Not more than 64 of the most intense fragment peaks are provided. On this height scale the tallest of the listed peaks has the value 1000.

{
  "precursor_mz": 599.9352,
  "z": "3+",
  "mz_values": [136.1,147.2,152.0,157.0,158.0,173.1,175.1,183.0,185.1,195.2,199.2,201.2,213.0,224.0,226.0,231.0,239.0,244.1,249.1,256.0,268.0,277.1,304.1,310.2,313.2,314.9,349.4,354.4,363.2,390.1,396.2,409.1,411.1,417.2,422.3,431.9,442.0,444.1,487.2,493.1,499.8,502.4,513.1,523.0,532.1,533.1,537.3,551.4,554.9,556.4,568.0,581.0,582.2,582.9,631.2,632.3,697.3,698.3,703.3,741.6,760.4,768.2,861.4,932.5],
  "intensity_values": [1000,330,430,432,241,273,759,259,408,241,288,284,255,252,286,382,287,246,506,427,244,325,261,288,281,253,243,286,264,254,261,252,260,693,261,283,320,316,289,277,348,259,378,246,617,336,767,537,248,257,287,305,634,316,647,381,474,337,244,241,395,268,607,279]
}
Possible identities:
1. ALGS[+79.9663]EGEAAATEVDLER 98%
Modifications: phosphorylation on S4
Precursor mass error: +0.5 ppm
Source protein: STE20-like serine/threonine-protein kinase (Slk, O54988)
Location: 663-679
Organism: Mus musculus
Stretches of unproven order: A1-L2, G3-S4, E5-A8, E12-V13
Assigned peaks: 175.1 is y1 | 185.1 is b2 | 304.1 is y2 | 349.4 is b8-H3PO4(2+) | 409.1 is b4 | 417.2 is y3 | 502.4 is y9(2+) | 532.1 is y4 | 631.2 is y5 or y12(2+) | 697.3 is b8-H3PO4 | 760.4 is y6 | 861.4 is y7 | 932.5 is y8

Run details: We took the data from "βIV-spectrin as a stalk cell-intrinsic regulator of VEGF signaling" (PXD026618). The material is from Mus musculus. Measured on Orbitrap Fusion Lumos. Fragments were measured at unit resolution, so match them within 0.5 m/z.